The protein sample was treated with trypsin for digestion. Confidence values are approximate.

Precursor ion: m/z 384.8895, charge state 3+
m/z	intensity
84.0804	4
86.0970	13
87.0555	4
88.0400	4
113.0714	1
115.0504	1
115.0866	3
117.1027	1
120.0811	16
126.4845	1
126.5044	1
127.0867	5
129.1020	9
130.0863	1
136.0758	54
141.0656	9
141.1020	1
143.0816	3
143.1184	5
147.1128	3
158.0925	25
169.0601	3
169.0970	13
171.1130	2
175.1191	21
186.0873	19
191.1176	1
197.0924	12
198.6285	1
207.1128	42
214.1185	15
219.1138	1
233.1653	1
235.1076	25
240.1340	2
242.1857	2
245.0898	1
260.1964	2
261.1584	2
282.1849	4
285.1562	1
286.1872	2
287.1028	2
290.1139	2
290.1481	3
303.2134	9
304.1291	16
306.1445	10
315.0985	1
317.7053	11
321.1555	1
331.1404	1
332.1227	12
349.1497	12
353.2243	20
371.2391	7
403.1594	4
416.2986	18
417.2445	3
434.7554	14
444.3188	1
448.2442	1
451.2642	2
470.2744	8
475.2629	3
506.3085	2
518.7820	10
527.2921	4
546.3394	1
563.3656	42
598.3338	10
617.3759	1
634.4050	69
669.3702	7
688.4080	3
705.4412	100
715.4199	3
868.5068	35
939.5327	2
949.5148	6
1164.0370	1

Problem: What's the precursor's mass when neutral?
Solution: Applying (m/z − 1.00728) × 3 yields 1151.647 Da.

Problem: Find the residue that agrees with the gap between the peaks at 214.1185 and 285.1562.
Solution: For a gap of 71.0377, the match is alanine (A), with residue mass 71.0371.

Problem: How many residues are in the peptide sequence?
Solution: Its length is 10 residues.

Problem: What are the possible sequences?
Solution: VNAYAAFLKR
Match probability: 0.99

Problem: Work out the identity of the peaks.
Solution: 175.1191 (y1) | 303.2134 (y2) | 416.2986 (y3) | 563.3656 (y4) | 282.1849 (y4++) | 634.4050 (y5) | 317.7053 (y5++) | 705.4412 (y6) | 353.2243 (y6++) | 868.5068 (y7) | 434.7554 (y7++) | 939.5327 (y8) | 470.2744 (y8++) | 527.2921 (y9++) | 214.1185 (b2) | 285.1562 (b3) | 158.0925 (y1-NH3) | 286.1872 (y2-NH3) | 546.3394 (y4-NH3) | 617.3759 (y5-NH3) | 688.4080 (y6-NH3) | 518.7820 (y9-NH3++) | 197.0924 (b2-NH3) | 115.0866 (int AA-CO) | 143.0816 (int AA) | 186.0873 (int NA) | 191.1176 (int AF-CO) | 207.1128 (int AY-CO) | 219.1138 (int AF) | 233.1653 (int FL-CO) | 235.1076 (int AY) | 242.1857 (int LK) | 261.1584 (int FL) | 290.1481 (int AAF) | 306.1445 (int AYA) | 349.1497 (int NAY) | 84.0804 (K-NH3 immonium) | 86.0970 (L/I immonium) | 87.0555 (N immonium) | 120.0811 (F immonium) | 136.0758 (Y immonium)

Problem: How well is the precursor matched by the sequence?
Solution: Theoretical m/z 384.8890; mass error +1.3 ppm.